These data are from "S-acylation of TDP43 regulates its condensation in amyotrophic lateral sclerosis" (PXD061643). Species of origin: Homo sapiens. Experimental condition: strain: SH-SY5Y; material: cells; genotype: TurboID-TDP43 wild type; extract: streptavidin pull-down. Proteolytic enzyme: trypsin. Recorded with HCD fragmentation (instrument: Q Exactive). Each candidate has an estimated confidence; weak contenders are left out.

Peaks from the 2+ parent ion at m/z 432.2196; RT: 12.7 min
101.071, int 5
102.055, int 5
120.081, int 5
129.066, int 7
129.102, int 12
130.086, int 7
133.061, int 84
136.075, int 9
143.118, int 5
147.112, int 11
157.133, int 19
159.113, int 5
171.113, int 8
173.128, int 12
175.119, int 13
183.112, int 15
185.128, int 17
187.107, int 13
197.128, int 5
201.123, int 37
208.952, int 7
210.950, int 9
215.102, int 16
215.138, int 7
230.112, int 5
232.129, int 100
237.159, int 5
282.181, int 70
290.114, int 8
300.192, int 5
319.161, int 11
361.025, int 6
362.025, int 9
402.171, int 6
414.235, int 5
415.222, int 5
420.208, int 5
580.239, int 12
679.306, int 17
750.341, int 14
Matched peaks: 147.11 -> y1+, 420.21 -> y4+, 580.24 -> y5+, 679.31 -> y6+, 750.34 -> y7+, 185.13 -> b2+, 129.10 -> y1-H2O+, 130.09 -> y1-NH3+, 157.13 -> a2+
What it could be:
- LAVC(+57.02)DASK [near certain]
Modified residues: carbamidomethylation on C4
Elemental formula: C35H62N10O13S
Precursor error: +3.2 ppm
Bonds covered: 5 of 7
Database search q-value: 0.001
Protein: WD repeat-containing protein 1 (WDR1, O75083)
Organism: Homo sapiens